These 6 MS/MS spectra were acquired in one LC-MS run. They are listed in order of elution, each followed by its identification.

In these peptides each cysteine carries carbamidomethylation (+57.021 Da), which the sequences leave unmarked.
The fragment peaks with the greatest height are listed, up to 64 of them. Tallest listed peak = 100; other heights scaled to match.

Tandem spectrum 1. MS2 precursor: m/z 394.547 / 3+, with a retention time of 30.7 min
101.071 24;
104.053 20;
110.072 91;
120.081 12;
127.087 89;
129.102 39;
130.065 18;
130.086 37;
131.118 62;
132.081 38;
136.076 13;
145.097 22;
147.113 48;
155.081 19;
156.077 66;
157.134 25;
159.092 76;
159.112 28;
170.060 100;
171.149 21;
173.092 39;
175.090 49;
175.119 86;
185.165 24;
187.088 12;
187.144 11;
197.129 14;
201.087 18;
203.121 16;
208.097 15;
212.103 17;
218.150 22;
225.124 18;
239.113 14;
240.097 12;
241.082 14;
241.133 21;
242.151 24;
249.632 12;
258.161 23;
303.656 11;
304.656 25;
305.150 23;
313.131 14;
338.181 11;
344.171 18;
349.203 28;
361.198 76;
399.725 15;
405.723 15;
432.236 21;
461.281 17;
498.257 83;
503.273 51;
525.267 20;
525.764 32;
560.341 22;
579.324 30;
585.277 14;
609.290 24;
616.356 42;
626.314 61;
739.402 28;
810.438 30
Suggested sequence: LQEALQHWR with an M+1 precursor, high, 99%
Share of listed intensity explained: 37%
Source protein: Dynein regulatory complex subunit 2 (DRC2, A8JB22)
Taxon: Chlamydomonas reinhardtii
Measured neutral mass: 1180.619 Da (M+1 peak)
Peak annotations: 101.071 is immonium Q, 110.072 is immonium H, 159.092 is immonium W, 175.119 is y1, 225.124 is b2-NH3, 242.151 is b2, 249.632 is y3^2+, 305.150 is y4-NH3^2+, 344.171 is y2-NH3, 361.198 is y2, 405.723 is y6^2+, 498.257 is y3, 525.267 is y8-H2O^2+, 525.764 is y8-NH3^2+, 609.290 is y4-NH3, 626.314 is y4, 739.402 is y5, 810.438 is y6

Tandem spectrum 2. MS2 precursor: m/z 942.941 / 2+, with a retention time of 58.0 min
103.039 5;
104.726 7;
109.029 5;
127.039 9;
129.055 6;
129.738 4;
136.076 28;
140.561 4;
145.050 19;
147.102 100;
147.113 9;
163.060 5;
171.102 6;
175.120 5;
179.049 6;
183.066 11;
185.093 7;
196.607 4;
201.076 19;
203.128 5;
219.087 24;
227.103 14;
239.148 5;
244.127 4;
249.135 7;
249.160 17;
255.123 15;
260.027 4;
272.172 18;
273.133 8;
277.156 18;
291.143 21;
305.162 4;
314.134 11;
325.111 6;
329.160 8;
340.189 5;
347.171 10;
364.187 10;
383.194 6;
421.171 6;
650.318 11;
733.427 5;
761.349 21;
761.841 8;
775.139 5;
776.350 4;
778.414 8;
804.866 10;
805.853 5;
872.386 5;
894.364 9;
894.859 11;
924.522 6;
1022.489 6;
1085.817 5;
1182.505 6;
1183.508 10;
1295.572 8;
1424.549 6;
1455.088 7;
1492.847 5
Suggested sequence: YLSPELCEDKPYNEK, high, 99%
Share of listed intensity explained: 25%
Source protein: non-specific serine/threonine protein kinase (CHLRE_05g232750v5, Q6UPR2)
Taxon: Chlamydomonas reinhardtii
Measured neutral mass: 1883.867 Da
Peak annotations: 136.076 is immonium Y, 147.113 is y1, 249.160 is a2, 277.156 is b2, 314.134 is int(SPE), 340.189 is int(PEL), 364.187 is b3, 650.318 is y5, 761.349 is y12^2+, 778.414 is y6, 804.866 is y13^2+, 1022.489 is y8, 1182.505 is y9

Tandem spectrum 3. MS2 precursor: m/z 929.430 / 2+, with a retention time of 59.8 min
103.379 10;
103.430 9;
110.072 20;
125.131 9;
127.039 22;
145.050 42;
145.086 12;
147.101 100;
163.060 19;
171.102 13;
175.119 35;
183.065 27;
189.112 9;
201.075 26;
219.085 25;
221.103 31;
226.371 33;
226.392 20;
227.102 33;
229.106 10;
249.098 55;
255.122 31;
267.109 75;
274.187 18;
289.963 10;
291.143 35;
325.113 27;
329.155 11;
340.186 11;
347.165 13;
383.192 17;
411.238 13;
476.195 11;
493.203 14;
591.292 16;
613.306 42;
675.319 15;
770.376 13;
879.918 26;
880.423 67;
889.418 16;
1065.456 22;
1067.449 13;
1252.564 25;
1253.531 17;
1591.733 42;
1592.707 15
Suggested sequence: EHPELSVGSNTDGMEVR with an M+1 precursor, fairly high, 90%
Share of listed intensity explained: 23%
Source protein: Uncharacterized protein (CHLRE_07g342200v5, A8ITN7)
Taxon: Chlamydomonas reinhardtii
Measured neutral mass: 1856.845 Da (M+1 peak)
Peak annotations: 110.072 is immonium H, 175.119 is y1, 249.098 is b2-H2O, 267.109 is b2, 274.187 is y2, 340.186 is int(PEL), 493.203 is b4, 591.292 is y5, 1065.456 is y10

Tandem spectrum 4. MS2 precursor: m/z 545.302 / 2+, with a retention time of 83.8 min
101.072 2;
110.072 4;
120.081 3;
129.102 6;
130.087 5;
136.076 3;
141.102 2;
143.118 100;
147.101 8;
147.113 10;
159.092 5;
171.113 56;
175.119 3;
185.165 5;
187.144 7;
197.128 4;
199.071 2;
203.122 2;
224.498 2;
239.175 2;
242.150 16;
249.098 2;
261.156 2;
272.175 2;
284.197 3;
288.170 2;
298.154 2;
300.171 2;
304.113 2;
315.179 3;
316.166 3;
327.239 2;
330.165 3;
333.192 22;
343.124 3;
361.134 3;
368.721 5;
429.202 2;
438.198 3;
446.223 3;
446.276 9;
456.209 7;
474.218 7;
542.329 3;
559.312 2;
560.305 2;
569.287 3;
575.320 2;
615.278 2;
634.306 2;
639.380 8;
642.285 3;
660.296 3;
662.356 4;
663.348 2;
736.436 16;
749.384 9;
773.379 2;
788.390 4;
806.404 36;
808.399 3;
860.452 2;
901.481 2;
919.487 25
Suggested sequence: AVLGSSELWK, high, 99%
Share of listed intensity explained: 67%
Measured neutral mass: 1088.589 Da
Peak annotations: 129.102 is y1-H2O, 130.087 is y1-NH3, 143.118 is a2, 147.113 is y1, 159.092 is immonium W, 171.113 is b2, 272.175 is int(LW-CO), 284.197 is b3, 300.171 is int(LW), 304.113 is int(SSE), 315.179 is y2-H2O, 316.166 is y2-NH3, 330.165 is int(SEL), 333.192 is y2, 361.134 is int(GSSE), 446.276 is y3, 575.320 is y4, 662.356 is y5, 749.384 is y6, 788.390 is y7-H2O, 806.404 is y7, 901.481 is y8-H2O, 919.487 is y8

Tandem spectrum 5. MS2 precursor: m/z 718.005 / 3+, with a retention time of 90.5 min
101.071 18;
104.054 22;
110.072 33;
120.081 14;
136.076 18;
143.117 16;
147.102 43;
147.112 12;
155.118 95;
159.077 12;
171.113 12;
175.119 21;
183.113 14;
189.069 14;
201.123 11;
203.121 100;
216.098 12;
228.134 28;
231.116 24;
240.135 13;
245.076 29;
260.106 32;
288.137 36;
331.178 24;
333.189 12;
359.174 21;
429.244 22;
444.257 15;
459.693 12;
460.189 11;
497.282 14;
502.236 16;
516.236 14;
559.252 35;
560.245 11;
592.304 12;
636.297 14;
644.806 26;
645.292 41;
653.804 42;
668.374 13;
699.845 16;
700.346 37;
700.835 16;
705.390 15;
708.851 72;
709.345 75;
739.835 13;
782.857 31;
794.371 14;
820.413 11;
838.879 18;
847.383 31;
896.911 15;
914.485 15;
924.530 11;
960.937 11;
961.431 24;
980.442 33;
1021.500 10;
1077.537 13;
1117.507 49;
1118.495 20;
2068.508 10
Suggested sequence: VMGAVESGGFVHCDLSATGTR with an M+1 precursor, high, 99%
Share of listed intensity explained: 42%
Source protein: Ion transport domain-containing protein (CHLRE_02g112200v5, A0A2K3E314)
Taxon: Chlamydomonas reinhardtii
Measured neutral mass: 2150.993 Da (M+1 peak)
Peak annotations: 104.054 is immonium M, 110.072 is immonium H, 120.081 is immonium F, 175.119 is y1, 203.121 is a2, 228.134 is int(GAV), 231.116 is b2, 260.106 is int(MGA), 288.137 is b3, 331.178 is a4, 333.189 is y3, 359.174 is b4, 559.252 is y10^2+, 592.304 is y6, 705.390 is y7, 782.857 is y15^2+, 820.413 is y8, 838.879 is y16-NH3^2+, 847.383 is y16^2+, 896.911 is y17^2+, 960.937 is y19^2+, 961.431 is y19^2+ isotope, 980.442 is y9, 1117.507 is y10

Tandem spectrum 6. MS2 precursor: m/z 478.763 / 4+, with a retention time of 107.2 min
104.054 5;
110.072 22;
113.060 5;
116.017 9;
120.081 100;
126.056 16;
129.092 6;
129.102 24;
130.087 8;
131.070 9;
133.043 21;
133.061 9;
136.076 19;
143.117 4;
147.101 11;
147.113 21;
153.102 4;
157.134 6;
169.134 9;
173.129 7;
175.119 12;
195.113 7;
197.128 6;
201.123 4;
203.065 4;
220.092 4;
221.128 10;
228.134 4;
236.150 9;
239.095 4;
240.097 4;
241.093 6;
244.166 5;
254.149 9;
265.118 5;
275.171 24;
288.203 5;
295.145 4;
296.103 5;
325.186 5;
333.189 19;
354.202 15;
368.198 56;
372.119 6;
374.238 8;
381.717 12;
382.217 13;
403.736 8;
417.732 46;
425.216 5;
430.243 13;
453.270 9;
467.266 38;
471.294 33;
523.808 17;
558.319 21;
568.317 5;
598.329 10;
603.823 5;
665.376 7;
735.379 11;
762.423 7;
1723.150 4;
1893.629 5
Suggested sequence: VRDNLHVVLCFSPVGAK with an M+1 precursor, high, 99%
Share of listed intensity explained: 49%
Measured neutral mass: 1911.023 Da (M+1 peak)
Peak annotations: 110.072 is immonium H, 129.102 is y1-H2O, 130.087 is y1-NH3, 133.043 is immonium C(cam), 147.113 is y1, 169.134 is int(PV-CO), 197.128 is int(PV), 201.123 is y2-NH3, 228.134 is int(NL), 236.150 is y5^2+, 254.149 is int(PVG), 275.171 is y3, 325.186 is int(PVGA), 368.198 is b6^2+, 374.238 is y4, 417.732 is b7^2+, 467.266 is b8^2+, 471.294 is y5, 523.808 is b9^2+, 558.319 is y6, 598.329 is b5, 603.823 is b10^2+

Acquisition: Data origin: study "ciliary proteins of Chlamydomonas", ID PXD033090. Sampled organism(s): Chlamydomonas reinhardtii. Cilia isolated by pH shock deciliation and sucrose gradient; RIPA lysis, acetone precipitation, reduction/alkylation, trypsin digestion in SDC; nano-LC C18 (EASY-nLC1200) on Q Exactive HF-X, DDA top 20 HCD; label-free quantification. Conditions of this sample: strain: 21gr (CC-1690, mt+); genotype: wild type; material: cilia. The enzyme used for digestion was trypsin. Peptides were fragmented with HCD.